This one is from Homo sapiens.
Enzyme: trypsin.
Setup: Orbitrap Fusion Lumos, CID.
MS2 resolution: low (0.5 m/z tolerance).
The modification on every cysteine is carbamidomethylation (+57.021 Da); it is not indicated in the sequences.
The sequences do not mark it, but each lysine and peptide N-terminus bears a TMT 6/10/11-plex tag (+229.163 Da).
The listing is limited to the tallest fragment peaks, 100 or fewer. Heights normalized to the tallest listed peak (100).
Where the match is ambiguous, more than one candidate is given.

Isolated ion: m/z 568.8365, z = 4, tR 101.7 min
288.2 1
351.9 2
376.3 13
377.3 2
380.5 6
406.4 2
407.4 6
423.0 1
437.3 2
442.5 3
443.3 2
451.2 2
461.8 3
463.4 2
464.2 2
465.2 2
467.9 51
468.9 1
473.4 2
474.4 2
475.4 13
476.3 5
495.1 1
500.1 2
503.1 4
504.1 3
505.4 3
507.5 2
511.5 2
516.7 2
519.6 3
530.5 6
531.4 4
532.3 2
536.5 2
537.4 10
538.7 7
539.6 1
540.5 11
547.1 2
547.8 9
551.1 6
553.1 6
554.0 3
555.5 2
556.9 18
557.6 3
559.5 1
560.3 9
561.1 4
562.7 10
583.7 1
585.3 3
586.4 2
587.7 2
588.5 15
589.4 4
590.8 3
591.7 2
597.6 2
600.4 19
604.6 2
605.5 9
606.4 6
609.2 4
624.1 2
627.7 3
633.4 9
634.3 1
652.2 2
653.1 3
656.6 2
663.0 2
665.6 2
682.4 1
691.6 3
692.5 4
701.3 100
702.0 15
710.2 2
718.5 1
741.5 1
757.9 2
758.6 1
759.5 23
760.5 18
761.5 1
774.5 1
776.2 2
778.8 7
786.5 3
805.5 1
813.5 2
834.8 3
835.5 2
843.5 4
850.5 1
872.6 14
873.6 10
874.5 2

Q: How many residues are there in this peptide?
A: Length: 16 residues.

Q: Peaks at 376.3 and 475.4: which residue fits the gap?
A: Spacing 99.1 -> valine (V), residue mass 99.1.

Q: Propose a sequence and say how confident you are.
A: VIYPGLPSHPQHELVK 0.99

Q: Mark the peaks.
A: 701.3 -> y10^2 | 467.9 -> y10^3 | 759.5 -> b5 | 588.5 -> y3 or b9-H2O^2 | 872.6 -> b6 | 376.3 -> y1 | 475.4 -> y2 | 540.5 -> y7^2 | 873.6 -> b6+i | 562.7 -> b13^3 | 605.5 -> b3 | 633.4 -> b15^3 | 476.3 -> y2+i | 442.5 -> b2 | 377.3 -> y1+i

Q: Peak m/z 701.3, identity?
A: That's y10^2 at m/z 701.3, in other words the last 10 residues (PSHPQHELVK), charge 2+.

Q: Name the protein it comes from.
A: Cystathionine gamma-lyase (CTH, P32929), residues 289 to 304.

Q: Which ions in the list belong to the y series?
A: y1, y2, y7 and y10.

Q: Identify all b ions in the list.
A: b2, b3, b5, b6, b13 and b15.